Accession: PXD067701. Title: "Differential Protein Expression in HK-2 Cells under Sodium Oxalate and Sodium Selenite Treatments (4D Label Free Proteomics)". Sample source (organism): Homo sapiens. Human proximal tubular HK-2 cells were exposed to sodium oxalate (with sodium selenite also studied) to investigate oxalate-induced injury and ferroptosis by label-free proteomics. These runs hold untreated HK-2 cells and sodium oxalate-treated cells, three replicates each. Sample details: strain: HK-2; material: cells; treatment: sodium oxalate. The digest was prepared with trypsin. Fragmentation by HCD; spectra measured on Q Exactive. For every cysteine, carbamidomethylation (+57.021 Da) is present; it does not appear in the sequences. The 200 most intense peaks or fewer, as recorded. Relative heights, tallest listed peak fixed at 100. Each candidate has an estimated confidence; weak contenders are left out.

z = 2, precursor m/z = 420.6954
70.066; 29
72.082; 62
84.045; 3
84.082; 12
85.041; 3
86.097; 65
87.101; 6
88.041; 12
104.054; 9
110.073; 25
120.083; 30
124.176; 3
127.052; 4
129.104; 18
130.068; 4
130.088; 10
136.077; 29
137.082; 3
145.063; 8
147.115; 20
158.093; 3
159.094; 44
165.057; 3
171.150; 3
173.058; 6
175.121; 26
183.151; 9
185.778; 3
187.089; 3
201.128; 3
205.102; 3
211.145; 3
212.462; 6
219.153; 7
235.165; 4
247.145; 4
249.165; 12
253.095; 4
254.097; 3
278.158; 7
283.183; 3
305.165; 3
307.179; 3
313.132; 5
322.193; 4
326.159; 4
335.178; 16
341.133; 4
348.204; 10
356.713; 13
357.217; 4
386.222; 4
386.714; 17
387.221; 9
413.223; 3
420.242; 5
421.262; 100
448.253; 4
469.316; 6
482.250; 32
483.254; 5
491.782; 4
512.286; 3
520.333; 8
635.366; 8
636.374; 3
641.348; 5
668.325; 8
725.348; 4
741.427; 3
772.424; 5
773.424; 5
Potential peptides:
#1 DGWFGMK, 0.99
Chemical formula: C39H53N9O10S | Monoisotopic mass: 839.3636 Da | Precursor mass error: +15.0 ppm | Intensity explained: 30% | Bonds covered: 6 of 6 | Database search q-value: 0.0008 | From protein: Deoxynucleotidyltransferase terminal-interacting protein 2 (DNTTIP2, Q5QJE6) | Residues: 643-649 | Species: Homo sapiens | Observed mass: 839.376 Da | Peptide ends: one end was not made by the enzyme | Stretches of unproven order: none
Peak assignments: 84.082 is K-NH3 immonium, 88.041 is a1, 104.054 is M immonium, 120.083 is F immonium, 129.104 is y1-H2O, 130.088 is y1-NH3, 145.063 is a2, 147.115 is y1, 159.094 is W immonium, 173.058 is b2, 278.158 is y2, 326.159 is y5-NH3^2, 335.178 is y3, 341.133 is b3-H2O, 482.250 is y4, 483.254 is y4 13C, 668.325 is y5, 725.348 is y6